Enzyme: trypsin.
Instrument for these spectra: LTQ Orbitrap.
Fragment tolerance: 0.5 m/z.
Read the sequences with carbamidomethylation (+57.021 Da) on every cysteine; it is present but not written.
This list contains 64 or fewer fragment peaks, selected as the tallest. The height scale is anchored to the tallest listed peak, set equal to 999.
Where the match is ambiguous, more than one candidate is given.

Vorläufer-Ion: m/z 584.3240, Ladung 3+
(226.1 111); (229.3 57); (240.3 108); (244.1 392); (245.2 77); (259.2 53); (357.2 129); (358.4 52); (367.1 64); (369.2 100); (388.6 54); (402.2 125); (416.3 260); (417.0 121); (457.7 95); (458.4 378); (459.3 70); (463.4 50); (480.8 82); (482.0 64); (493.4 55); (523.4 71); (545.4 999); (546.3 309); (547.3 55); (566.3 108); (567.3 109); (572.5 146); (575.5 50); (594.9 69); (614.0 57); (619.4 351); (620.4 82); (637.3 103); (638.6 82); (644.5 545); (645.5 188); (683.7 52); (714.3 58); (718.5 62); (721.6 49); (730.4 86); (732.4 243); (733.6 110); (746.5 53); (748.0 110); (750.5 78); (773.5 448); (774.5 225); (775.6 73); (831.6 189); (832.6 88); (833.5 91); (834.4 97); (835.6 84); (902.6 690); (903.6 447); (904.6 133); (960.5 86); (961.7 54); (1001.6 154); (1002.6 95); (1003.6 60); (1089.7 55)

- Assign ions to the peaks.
  244.1  y2 +PK
357.2  y3 +L
458.4  y4 +T
545.4  y5 +S
644.5  y6 +V
773.5  y7 +E
902.6  y8 +E
1001.6  y9 +V
637.3  b5
750.5  b6 +L
240.3  b2-H2O
369.2  b3-H2O
619.4  b5-H2O
732.4  b6-H2O
416.3  b7-H2O(2+)
960.5  b8-H2O
594.9  b10-H2O(2+)
638.6  b11-H2O(2+)
459.3  y4+i
546.3  y5+i
645.5  y6+i
733.6  b6-H2O+i
774.5  y7+i
903.6  y8+i
961.7  b8-H2O+i
1002.6  y9+i

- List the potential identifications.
  EKELHLVEEVSTLPK (confidence 0.99)

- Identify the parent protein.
  PDZ domain-containing protein 8 (Pdzd8, B9EJ80), residues 805 to 819.